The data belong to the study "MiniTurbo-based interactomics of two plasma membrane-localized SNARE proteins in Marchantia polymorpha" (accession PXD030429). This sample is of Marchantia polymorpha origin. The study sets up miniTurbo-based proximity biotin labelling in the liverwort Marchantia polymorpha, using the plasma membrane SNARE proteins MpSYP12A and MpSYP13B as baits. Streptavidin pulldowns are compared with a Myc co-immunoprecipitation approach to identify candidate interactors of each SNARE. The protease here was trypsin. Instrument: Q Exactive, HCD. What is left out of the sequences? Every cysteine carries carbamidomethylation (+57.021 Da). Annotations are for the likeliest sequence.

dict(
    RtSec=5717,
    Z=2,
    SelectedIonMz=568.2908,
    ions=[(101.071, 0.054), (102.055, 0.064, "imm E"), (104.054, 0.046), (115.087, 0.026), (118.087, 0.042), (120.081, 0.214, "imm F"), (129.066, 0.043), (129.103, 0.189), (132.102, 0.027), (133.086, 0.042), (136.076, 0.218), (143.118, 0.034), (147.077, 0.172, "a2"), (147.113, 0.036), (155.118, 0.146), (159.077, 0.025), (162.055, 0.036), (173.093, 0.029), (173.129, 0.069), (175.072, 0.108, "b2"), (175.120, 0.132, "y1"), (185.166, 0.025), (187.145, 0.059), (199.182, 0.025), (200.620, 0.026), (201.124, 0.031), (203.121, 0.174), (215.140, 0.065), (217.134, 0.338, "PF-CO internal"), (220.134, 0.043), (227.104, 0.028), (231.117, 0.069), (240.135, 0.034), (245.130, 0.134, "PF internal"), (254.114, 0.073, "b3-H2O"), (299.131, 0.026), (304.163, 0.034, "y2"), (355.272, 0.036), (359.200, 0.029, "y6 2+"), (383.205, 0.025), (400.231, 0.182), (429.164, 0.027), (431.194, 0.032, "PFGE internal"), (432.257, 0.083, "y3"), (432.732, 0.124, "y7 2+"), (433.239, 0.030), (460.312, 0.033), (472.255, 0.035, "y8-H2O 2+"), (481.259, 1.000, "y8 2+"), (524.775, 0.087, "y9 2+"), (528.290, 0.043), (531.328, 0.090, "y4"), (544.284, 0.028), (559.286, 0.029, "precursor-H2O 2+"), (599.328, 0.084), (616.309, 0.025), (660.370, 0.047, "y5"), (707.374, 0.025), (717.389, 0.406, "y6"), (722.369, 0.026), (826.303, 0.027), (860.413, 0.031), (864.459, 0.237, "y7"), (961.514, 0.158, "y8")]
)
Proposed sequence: SSPFGEVKER
Confidence: near certain
Modified residues: none
Formula: C49H78N14O17
Mass error: +0.1 ppm
Cleavages seen: 9 of 9
Species: Marchantia polymorpha
Neutral mass: 1134.567 Da
Residues whose order the peaks leave open: none